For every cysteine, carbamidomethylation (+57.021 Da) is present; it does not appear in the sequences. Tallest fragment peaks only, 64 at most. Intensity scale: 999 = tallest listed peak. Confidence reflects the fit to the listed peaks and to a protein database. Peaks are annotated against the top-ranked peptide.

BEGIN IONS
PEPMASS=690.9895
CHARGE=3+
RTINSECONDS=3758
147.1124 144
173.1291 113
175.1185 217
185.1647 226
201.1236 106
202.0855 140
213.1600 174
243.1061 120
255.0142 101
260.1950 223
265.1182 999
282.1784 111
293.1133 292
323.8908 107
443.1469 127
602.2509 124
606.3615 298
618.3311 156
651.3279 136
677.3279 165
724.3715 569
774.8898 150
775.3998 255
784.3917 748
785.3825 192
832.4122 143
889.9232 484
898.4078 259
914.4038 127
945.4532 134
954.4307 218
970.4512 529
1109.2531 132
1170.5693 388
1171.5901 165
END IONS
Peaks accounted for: 147.1124 -> y1 | 185.1647 -> internal VL-CO | 213.1600 -> internal VL | 260.1950 -> y2 | 265.1182 -> a2 | 293.1133 -> b2 | 618.3311 -> y10²⁺ | 724.3715 -> y12²⁺ | 774.8898 -> y13²⁺ | 832.4122 -> y14²⁺ | 889.9232 -> y15²⁺ | 954.4307 -> y16²⁺
Candidate peptides:
#1 YEDDTPDFDKEKDNVLK [99%]
Formula: C90H135N21O35 | Calculated mass: 2069.9429 Da | Precursor error: +1.8 ppm | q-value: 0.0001 | Observed mass: 2069.947 Da | Residues the ladder does not order: P6-D7, F8-V15

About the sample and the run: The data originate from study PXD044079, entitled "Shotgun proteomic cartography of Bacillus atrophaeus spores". Taxonomy: Bacillus atrophaeus ATCC 9372. Recorded for this sample: strain: ATCC 9372; material: spores; extract: SDS-PAGE single band, trypsin digest. For digestion, trypsin was used. The experiment used Q Exactive HF as its mass spectrometer.